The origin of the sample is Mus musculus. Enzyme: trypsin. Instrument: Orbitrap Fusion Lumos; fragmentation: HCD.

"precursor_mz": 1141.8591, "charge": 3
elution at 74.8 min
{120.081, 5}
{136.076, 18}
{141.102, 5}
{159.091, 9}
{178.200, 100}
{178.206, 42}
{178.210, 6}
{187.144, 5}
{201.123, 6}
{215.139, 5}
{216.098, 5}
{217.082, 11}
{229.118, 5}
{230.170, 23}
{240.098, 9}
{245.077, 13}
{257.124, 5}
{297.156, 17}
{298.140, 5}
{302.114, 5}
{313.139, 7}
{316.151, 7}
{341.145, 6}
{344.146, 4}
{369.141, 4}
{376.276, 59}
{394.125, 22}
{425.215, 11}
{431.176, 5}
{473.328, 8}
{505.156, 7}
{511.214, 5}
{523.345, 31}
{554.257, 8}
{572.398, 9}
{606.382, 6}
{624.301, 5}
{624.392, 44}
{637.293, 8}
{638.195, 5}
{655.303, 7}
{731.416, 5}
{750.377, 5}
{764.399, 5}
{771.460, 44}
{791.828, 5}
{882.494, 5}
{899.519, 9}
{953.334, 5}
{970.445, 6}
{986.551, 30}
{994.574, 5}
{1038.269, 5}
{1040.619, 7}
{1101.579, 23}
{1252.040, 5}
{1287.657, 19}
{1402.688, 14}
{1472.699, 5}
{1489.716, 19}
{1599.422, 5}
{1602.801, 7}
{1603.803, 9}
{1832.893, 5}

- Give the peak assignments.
  m/z 376.276: y1
m/z 523.345: y2
m/z 624.392: y3
m/z 771.460: y4
m/z 899.519: y5
m/z 986.551: y6
m/z 1101.579: y7
m/z 1287.657: y8
m/z 1402.688: y9
m/z 1489.716: y10
m/z 1602.801: y11
m/z 1832.893: y13
m/z 245.077: b2
m/z 638.195: b5
m/z 953.334: b8
m/z 606.382: y3-H2O
m/z 882.494: y5-NH3
m/z 1472.699: y10-NH3
m/z 505.156: b4-H2O
m/z 217.082: a2
m/z 187.144: int. LT-CO
m/z 201.123: int. LS
m/z 215.139: int. LT
m/z 216.098: int. SQ
m/z 229.118: int. DL
m/z 257.124: int. QQ
m/z 297.156: int. PAQ
m/z 298.140: int. DLS-H2O
m/z 302.114: int. DW
m/z 316.151: int. DLS
m/z 344.146: int. DDL
m/z 394.125: int. YDD
m/z 425.215: int. PAQQ
m/z 431.176: int. DDLS
m/z 554.257: int. PAQQE
m/z 655.303: int. PAQQET
m/z 120.081: imm. F
m/z 136.076: imm. Y
m/z 159.091: imm. W
m/z 230.170: cleaved tag
m/z 1603.803: y11 M+1

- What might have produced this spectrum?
  DEYDDLSDLTPAQQETLSDWDSQFTFK(tmt)
Match confidence: very high

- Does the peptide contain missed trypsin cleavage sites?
  No missed sites.